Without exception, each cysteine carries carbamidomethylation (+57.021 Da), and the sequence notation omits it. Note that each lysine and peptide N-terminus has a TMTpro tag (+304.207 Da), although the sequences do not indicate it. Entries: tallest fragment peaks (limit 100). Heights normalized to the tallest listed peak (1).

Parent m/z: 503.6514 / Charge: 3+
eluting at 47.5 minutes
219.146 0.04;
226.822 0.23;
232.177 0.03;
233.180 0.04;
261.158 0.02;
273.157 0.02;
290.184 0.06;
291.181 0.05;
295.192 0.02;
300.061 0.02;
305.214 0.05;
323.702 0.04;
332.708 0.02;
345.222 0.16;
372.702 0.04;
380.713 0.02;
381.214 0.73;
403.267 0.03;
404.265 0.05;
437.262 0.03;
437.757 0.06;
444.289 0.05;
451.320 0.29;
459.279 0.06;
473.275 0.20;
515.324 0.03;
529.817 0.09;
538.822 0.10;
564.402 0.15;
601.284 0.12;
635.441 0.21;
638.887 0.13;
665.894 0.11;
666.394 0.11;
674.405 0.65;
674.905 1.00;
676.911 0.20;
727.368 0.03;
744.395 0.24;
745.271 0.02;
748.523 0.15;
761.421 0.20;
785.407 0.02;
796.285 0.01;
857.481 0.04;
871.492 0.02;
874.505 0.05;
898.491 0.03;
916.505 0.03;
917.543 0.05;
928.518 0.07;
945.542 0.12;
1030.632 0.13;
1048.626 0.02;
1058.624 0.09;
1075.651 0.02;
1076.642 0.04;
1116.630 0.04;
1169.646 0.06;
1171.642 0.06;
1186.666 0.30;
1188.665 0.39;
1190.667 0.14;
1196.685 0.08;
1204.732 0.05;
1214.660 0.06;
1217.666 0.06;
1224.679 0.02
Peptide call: RANDIALK [firm]
PTMs: only the fixed ones | Formula: C54[13C]14H119N15[15N]4O18 | Error: -0.5 ppm | Explained intensity: 39% | Backbone bonds with an ion: 6 of 7 | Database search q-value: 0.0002 | Observed mass: 1507.932 Da
Fragment assignments: whole tag 305.214 | b3^2 323.702 | b4-NH3^2 372.702 | b4^2 381.214 | b5^2 437.757 | y1 451.320 | b6^2 473.275 | b2-NH3 515.324 | b7^2 529.817 | y2 564.402 | y3 635.441 | b4-NH3 744.395 | y4 748.523 | b4 761.421 | b5-NH3 857.481 | b5 874.505 | a6 917.543 | b6-NH3 928.518 | b6 945.542 | a7 1030.632 | y7 1048.626 | b7 1058.624

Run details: The enzyme used for digestion was trypsin. Spectrometer: Orbitrap Fusion Lumos.